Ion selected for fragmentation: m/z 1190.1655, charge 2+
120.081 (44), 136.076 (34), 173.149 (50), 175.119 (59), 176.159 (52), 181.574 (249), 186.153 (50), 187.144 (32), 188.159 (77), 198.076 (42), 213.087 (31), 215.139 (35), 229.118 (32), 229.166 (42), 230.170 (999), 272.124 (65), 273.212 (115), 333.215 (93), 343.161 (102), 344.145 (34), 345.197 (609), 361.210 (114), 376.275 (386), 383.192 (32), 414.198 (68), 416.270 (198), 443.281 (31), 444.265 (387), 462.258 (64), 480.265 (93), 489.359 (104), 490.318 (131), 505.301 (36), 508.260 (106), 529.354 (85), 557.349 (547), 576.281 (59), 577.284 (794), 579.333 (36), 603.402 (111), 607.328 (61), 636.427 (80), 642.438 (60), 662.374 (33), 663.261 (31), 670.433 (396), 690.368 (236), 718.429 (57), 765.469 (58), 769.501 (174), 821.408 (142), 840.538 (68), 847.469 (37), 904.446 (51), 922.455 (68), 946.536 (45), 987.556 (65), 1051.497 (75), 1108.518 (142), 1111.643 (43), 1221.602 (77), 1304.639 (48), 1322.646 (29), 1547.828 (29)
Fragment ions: 376.28 = y1; 489.36 = y2; 636.43 = y3; 765.47 = y4; 345.20 = b1; 444.27 = b2; 557.35 = b3; 670.43 = b4; 769.50 = b5; 840.54 = b6; 416.27 = a2; 529.35 = a3; 642.44 = a4; 120.08 = imm F; 230.17 = tag ion
Best candidate: [TMT6plex]-DVLLVAQGEM[Oxidation]ALEEFLK[TMT6plex]
Match confidence: 0.99
Mods: a TMT 6/10/11-plex tag on the N-terminus, oxidation on M10 and a TMT 6/10/11-plex tag on K17 | Elemental formula: C102[13C]8H181N21[15N]2O32S | Theoretical neutral mass: 2378.3173 Da | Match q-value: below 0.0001 | Species: Mus musculus
Likely also present: [TMT6plex]-MTDIMTEGITIVEDINK[TMT6plex], charge 2, m/z 1191.14; its peaks: 462.26 = b2; 490.32 = y2; 577.28 = b3; 603.40 = y3; 690.37 = b4; 718.43 = y4; 821.41 = b5; 847.47 = y5; 922.46 = b6; 946.54 = y6; 1051.50 = b7; 1108.52 = b8; 1221.60 = b9; 1322.65 = b10

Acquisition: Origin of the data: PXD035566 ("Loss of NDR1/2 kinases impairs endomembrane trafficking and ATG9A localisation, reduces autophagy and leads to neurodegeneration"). Sample species: Mus musculus. Experimental condition: strain: C57BL/6J background; material: hippocampus; time: postnatal day 20; extract: total proteome (phospho-enrichment flow-through), high-pH reversed-phase fraction; tmt mix: 5 control and 5 Ndr1/2 double knockout hippocampi; fraction: high-pH fraction 4. The proteins underwent trypsin digestion. Fragment spectra were generated by HCD and measured on Orbitrap Eclipse.